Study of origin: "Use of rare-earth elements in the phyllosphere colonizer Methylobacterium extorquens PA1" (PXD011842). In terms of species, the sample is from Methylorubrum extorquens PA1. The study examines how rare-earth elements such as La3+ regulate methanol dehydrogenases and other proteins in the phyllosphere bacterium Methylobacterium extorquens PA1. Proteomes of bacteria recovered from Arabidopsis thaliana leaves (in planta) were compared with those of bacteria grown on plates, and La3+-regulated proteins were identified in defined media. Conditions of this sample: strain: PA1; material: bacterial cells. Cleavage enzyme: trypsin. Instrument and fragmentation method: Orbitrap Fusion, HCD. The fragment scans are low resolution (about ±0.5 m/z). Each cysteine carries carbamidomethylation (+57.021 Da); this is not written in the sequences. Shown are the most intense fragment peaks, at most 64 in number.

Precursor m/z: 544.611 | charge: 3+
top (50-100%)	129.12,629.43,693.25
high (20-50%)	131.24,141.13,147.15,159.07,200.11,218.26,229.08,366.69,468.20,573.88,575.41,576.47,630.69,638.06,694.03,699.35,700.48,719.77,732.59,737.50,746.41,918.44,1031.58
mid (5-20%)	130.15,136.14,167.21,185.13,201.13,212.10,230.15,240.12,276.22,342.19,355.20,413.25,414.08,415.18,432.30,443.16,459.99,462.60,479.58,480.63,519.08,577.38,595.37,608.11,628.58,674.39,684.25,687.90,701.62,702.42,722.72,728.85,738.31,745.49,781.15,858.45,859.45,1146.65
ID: ASAQQDLWHYTIAK
Certainty: firm, 99%
Intensity explained: 38%; Bond coverage: 11 of 13; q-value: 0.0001
Peak annotations:
129.12  y1-H2O
131.24  a2
136.14  imm. Y
141.13  b2-H2O
147.15  y1
200.11  y2-H2O
212.10  b3-H2O
218.26  y2
366.69  y6++
432.30  y4
459.99  y7++
468.20  b5-H2O
573.88  y9++
595.37  y5
638.06  y10++
732.59  y6
737.50  y12++
781.15  y13++
918.44  y7
1031.58  y8
1146.65  y9